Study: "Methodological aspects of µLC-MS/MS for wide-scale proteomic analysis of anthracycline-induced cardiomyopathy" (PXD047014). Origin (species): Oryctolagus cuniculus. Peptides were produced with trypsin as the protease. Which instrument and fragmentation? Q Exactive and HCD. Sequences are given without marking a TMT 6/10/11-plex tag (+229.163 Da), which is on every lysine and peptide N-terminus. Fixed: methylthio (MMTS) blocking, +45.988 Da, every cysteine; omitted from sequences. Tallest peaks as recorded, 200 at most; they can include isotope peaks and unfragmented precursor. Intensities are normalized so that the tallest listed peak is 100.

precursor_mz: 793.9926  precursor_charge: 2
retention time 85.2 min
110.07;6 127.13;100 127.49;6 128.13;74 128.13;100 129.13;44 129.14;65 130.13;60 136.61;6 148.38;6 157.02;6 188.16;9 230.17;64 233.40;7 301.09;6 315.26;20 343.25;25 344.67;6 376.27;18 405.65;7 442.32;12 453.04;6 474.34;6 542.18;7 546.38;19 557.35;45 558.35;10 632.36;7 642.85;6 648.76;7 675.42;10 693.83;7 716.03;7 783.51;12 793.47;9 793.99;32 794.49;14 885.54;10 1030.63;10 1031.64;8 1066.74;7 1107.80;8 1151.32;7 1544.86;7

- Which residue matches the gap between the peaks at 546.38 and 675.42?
  The residue mass of glutamate (E) is 129.04, which matches the gap of 129.04.

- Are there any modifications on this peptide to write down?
  No, none.

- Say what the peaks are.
  y_1 +K 376.27; y_3 +GL 546.38; y_4 +E 675.42; y_7 +LLE 1030.63; b_1 +L 343.25; b_2 +V 442.32; b_3 +D 557.35; b_5 +LL 783.51; a_1 315.26; p²⁺ 793.99; cleaved tag 230.17; tag reporter 127.13; tag reporter 128.13; tag reporter 128.13; tag reporter 129.13; tag reporter 129.14; tag reporter 130.13; b_3 iso1 558.35; p²⁺ iso1 794.49; y_7 iso1 1031.64

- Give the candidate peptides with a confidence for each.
  LVDLLEEGLK
Assignment confidence: 0.99